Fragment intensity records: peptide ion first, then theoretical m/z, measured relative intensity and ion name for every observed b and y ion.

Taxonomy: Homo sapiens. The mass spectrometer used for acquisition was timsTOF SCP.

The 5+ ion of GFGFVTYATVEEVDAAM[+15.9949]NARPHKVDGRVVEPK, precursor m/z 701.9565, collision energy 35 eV
peak 244.166 / 38 [y2]
peak 392.737 / 100 [y7^2+]
peak 409.187 / 71 [b4]
peak 508.255 / 37 [b5]
peak 609.303 / 51 [b6]
peak 784.468 / 38 [y7]
peak 960.515 / 51 [y17^2+]
peak 996.034 / 80 [y18^2+]
peak 998.563 / 53 [y9]
peak 1167.603 / 52 [y21^2+]
peak 1232.124 / 17 [y22^2+]

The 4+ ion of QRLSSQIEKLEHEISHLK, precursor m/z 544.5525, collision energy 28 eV
peak 397.256 / 51 [y3]
peak 432.240 / 92 [y7^2+]
peak 496.762 / 96 [y8^2+]
peak 572.315 / 78 [b5]
peak 592.343 / 78 [b10^2+]
peak 597.372 / 39 [y5]
peak 617.351 / 100 [y10^2+]
peak 656.865 / 56 [b11^2+]
peak 681.872 / 70 [y11^2+]
peak 700.374 / 63 [b6]
peak 726.414 / 61 [y6]
peak 738.414 / 56 [y12^2+]
peak 813.458 / 26 [b7]

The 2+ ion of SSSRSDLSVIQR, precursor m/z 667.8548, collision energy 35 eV
peak 505.237 / 42 [b5]
peak 515.330 / 21 [y4]
peak 602.362 / 100 [y5]
peak 620.263 / 34 [b6]
peak 715.446 / 43 [y6]
peak 820.380 / 63 [b8]
peak 830.473 / 47 [y7]
peak 917.505 / 49 [y8]
peak 919.448 / 42 [b9]
peak 1032.532 / 9 [b10]

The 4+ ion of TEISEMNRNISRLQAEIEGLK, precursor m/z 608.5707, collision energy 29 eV
peak 231.098 / 61 [b2]
peak 344.182 / 100 [b3]
peak 538.245 / 64 [b9^2+]
peak 559.345 / 35 [y5]
peak 622.354 / 30 [y11^2+]

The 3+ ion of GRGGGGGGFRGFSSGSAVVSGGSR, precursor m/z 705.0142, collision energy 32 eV
peak 376.194 / 66 [y4]
peak 532.263 / 87 [b12^2+]
peak 556.259 / 64 [b8]
peak 562.294 / 100 [y6]
peak 661.363 / 47 [y7]
peak 732.400 / 84 [y8]
peak 859.428 / 44 [b10]
peak 950.456 / 78 [y22^2+]

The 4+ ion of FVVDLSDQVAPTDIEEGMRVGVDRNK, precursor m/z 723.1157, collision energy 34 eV
peak 247.144 / 22 [b2]
peak 346.213 / 36 [b3]
peak 394.225 / 34 [y7^2+]
peak 461.239 / 30 [b4]
peak 566.306 / 33 [y10^2+]
peak 574.324 / 41 [b5]
peak 630.828 / 25 [y11^2+]
peak 695.349 / 55 [y12^2+]
peak 776.383 / 25 [b7]
peak 809.404 / 38 [y14^2+]
peak 859.928 / 57 [y15^2+]
peak 904.441 / 19 [b8]
peak 908.455 / 100 [y16^2+]
peak 943.973 / 42 [y17^2+]
peak 1003.509 / 36 [b9]
peak 1052.007 / 8 [b19^2+]
peak 1057.537 / 19 [y19^2+]
peak 1074.547 / 24 [b10]
peak 1115.050 / 50 [y20^2+]

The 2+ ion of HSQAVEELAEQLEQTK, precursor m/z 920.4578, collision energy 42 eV
peak 225.098 / 36 [b2]
peak 248.160 / 24 [y2]
peak 353.157 / 23 [b3]
peak 376.219 / 41 [y3]
peak 424.194 / 100 [b4]
peak 505.262 / 37 [y4]
peak 523.262 / 81 [b5]
peak 618.346 / 36 [y5]
peak 652.305 / 71 [b6]
peak 746.404 / 25 [y6]
peak 781.348 / 33 [b7]
peak 875.447 / 26 [y7]
peak 894.432 / 40 [b8]
peak 946.484 / 24 [y8]
peak 965.469 / 11 [b9]
peak 1059.568 / 33 [y9]
peak 1094.511 / 32 [b10]
peak 1188.611 / 32 [y10]
peak 1222.570 / 27 [b11]
peak 1317.653 / 14 [y11]
peak 1335.654 / 20 [b12]
peak 1416.722 / 24 [y12]